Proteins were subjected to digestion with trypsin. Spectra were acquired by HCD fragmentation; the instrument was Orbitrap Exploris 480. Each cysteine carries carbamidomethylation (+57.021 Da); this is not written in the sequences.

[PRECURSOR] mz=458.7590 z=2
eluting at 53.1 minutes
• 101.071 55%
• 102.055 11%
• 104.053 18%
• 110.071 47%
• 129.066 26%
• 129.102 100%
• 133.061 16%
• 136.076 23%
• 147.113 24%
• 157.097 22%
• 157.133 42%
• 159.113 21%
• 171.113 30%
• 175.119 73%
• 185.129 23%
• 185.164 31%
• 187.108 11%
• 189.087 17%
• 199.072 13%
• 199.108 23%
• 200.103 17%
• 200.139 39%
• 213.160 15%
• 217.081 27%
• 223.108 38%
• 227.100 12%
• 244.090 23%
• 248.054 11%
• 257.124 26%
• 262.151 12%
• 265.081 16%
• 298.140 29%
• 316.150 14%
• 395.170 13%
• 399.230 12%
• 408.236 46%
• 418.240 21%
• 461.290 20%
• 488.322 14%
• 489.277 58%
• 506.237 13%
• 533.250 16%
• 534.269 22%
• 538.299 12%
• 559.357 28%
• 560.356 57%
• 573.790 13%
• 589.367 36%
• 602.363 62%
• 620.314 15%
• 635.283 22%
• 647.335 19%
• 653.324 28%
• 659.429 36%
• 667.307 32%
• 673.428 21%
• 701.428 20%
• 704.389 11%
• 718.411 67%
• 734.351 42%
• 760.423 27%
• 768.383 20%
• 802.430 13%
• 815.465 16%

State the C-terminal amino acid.
Residue: arginine (R).

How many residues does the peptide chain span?
Peptide length = 8 residues.

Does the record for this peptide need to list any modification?
No, there is none to report.

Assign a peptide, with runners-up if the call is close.
TPETLISR, confident, 99%

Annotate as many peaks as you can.
175.12 -> y1, 262.15 -> y2, 488.32 -> y4, 589.37 -> y5, 718.41 -> y6, 815.47 -> y7, 408.24 -> y7^2, 199.11 -> b2, 399.23 -> y7-H2O^2, 171.11 -> a2, 102.06 -> E immonium

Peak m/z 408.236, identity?
m/z 408.236: y7^2, the last 7 residues (PETLISR), charge 2+.

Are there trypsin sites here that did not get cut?
Missed sites: 0.

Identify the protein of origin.
Cell division DNA translocase protein (RL0161, Q1MN02, Rhizobium johnstonii), residues 51 to 58; the same sequence is also encoded elsewhere (other genes: 10).